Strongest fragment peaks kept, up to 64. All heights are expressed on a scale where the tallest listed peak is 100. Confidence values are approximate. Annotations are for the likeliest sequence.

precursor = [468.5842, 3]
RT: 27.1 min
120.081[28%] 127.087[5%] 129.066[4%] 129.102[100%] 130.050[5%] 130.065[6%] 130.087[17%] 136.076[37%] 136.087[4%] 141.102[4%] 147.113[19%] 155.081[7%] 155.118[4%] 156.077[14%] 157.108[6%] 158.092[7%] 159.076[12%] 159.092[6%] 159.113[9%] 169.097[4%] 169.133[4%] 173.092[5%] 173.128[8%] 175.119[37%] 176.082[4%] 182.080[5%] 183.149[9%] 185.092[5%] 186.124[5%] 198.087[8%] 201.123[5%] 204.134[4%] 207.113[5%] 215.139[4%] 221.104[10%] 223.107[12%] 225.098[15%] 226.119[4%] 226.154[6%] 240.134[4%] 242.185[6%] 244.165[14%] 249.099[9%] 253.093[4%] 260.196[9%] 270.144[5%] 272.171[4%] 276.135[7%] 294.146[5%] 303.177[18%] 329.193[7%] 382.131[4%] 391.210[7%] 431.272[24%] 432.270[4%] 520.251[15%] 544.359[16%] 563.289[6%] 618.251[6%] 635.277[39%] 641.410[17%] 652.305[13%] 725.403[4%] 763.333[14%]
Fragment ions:
ion	m/z
y1	175.119
y3	303.177
y4	431.272
y5	544.359
y6	641.410
b3	391.210
b4	520.251
b5	635.277
b6	763.333
y1-H2O	157.108
y1-NH3	158.092
b5-NH3	618.251
immonium Y	136.076
Likeliest peptide: RYAEDQPLKGAR (very strong)
PTMs: none; Explained intensity: 34%; Bond coverage: 8 of 11

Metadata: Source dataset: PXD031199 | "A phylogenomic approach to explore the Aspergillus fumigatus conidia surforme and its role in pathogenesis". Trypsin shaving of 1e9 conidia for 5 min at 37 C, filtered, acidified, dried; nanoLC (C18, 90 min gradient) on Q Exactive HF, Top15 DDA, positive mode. The sample: material: conidial surface peptides (trypsin shaving); medium: potato dextrose agar. Proteolysis: trypsin. What were the spectra measured on? Q Exactive HF.